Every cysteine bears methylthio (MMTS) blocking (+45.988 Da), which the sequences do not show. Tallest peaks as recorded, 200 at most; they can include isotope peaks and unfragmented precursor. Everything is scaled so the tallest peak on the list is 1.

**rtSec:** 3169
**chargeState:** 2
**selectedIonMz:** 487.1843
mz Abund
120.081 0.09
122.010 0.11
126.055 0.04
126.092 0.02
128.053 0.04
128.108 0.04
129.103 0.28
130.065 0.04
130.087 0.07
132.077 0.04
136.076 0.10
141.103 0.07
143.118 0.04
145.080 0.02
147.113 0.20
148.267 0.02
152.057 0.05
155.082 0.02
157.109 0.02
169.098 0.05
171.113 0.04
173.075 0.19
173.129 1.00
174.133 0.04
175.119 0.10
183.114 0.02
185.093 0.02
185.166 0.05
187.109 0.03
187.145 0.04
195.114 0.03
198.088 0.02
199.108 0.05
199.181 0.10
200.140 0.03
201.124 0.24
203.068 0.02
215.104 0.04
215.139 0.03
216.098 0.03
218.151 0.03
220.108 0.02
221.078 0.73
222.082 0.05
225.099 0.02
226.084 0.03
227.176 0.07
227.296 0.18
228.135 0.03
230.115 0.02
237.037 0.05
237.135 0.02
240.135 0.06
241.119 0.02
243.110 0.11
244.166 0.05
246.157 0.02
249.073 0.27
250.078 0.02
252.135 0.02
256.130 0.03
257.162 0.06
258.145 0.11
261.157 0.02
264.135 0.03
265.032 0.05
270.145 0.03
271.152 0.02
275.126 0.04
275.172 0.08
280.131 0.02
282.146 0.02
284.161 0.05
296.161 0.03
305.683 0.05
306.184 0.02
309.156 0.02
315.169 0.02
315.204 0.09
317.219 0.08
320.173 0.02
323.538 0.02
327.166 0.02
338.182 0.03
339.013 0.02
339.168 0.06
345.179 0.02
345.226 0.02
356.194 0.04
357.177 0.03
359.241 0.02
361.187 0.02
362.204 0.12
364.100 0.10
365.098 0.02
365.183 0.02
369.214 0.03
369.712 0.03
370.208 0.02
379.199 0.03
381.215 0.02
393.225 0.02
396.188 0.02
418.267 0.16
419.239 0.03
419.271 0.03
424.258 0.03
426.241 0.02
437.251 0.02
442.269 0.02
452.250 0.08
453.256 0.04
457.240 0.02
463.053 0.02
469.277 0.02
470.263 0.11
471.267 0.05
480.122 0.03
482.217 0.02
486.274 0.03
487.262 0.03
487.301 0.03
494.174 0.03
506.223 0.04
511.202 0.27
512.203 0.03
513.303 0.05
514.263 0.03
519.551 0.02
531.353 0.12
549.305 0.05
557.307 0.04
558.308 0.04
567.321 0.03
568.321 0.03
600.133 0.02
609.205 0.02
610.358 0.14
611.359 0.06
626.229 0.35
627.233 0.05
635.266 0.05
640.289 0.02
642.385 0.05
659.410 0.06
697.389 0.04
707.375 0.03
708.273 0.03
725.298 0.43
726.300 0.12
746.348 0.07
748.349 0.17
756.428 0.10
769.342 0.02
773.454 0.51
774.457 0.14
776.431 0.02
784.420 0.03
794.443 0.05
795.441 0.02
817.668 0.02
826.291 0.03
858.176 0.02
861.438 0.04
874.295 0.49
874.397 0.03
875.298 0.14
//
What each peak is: 129.103 (y1-H2O), 130.087 (y1-NH3), 147.113 (y1), 221.078 (a2), 222.082 (a2 iso1), 249.073 (b2), 250.078 (b2 iso1), 257.162 (y2-H2O), 258.145 (y2-NH3), 275.172 (y2), 345.179 (y3-NH3), 362.204 (y3), 364.100 (internal-CVD), 365.098 (internal-CSQ), 480.122 (internal-DCSQ), 494.174 (y4-NH3), 511.202 (y4), 512.203 (y4 iso1), 609.205 (y5-NH3), 626.229 (y5), 627.233 (y5 iso1), 708.273 (y6-NH3), 725.298 (y6), 726.300 (y6 iso1), 874.295 (y7), 875.298 (y7 iso1)
Candidates, best first:
#1 VCVDCSQK | very strong
Mods: only the fixed ones; Monoisotopic mass: 972.3537 Da; Precursor mass error: +0.3 ppm; Bonds covered: 7 of 7; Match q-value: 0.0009; Residues whose order the peaks leave open: none

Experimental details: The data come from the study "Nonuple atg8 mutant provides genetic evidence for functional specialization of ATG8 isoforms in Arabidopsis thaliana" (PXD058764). Sampled organism(s): Arabidopsis thaliana. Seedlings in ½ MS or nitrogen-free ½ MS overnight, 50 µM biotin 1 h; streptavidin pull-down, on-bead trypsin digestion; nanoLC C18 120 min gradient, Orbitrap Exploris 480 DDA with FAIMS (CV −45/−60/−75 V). Sample details: strain: Col-0; material: seedlings, 7-day-old; extract: streptavidin pull-down of biotinylated proteins, on-bead trypsin digest. Proteolytic enzyme: trypsin. Fragmentation: HCD; instrument: Orbitrap Exploris 480.